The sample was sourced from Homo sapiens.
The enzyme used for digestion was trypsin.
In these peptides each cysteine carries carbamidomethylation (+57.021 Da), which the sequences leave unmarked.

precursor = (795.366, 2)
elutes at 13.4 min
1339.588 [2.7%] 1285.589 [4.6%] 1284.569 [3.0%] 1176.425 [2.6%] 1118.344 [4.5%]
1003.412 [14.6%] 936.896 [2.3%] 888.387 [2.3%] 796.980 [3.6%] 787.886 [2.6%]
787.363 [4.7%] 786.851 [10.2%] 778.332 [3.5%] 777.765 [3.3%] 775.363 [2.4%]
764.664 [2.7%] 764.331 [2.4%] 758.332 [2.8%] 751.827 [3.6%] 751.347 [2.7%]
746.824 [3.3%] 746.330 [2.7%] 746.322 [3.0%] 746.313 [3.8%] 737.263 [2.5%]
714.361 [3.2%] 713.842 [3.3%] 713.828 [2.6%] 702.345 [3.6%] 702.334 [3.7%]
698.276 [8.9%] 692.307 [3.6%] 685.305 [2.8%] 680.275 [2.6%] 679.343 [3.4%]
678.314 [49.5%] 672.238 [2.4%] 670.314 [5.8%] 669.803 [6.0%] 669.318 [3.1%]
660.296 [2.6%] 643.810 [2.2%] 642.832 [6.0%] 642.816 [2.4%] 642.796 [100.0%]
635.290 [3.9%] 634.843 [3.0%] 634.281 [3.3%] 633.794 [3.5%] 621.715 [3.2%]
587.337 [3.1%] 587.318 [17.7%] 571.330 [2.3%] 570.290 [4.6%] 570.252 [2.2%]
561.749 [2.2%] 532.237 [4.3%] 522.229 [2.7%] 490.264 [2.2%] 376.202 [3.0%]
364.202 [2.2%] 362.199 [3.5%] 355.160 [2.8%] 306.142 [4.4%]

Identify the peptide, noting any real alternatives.
YAAPEQNNDPQQSK (99%)

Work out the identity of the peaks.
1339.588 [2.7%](?) 1285.589 [4.6%](?) 1284.569 [3.0%](y11) 1176.425 [2.6%](?) 1118.344 [4.5%](?)
1003.412 [14.6%](b9) 936.896 [2.3%](?) 888.387 [2.3%](b8) 796.980 [3.6%](?) 787.886 [2.6%](?)
787.363 [4.7%](?) 786.851 [10.2%](p-NH3^2) 778.332 [3.5%](?) 777.765 [3.3%](?) 775.363 [2.4%](?)
764.664 [2.7%](?) 764.331 [2.4%](?) 758.332 [2.8%](?) 751.827 [3.6%](?) 751.347 [2.7%](?)
746.824 [3.3%](?) 746.330 [2.7%](?) 746.322 [3.0%](?) 746.313 [3.8%](?) 737.263 [2.5%](?)
714.361 [3.2%](?) 713.842 [3.3%](?) 713.828 [2.6%](y13^2) 702.345 [3.6%](y6) 702.334 [3.7%](?)
698.276 [8.9%](PEQNND internal) 692.307 [3.6%](?) 685.305 [2.8%](y6-NH3) 680.275 [2.6%](?) 679.343 [3.4%](?)
678.314 [49.5%](y12^2) 672.238 [2.4%](?) 670.314 [5.8%](?) 669.803 [6.0%](y12-NH3^2) 669.318 [3.1%](y12-H2O^2)
660.296 [2.6%](b6) 643.810 [2.2%](?) 642.832 [6.0%](?) 642.816 [2.4%](?) 642.796 [100.0%](y11^2)
635.290 [3.9%](?) 634.843 [3.0%](?) 634.281 [3.3%](y11-NH3^2) 633.794 [3.5%](y11-H2O^2) 621.715 [3.2%](?)
587.337 [3.1%](?) 587.318 [17.7%](y5) 571.330 [2.3%](?) 570.290 [4.6%](y5-NH3) 570.252 [2.2%](?)
561.749 [2.2%](?) 532.237 [4.3%](b5) 522.229 [2.7%](?) 490.264 [2.2%](y4) 376.202 [3.0%](?)
364.202 [2.2%](?) 362.199 [3.5%](y3) 355.160 [2.8%](PEQ internal) 306.142 [4.4%](b3)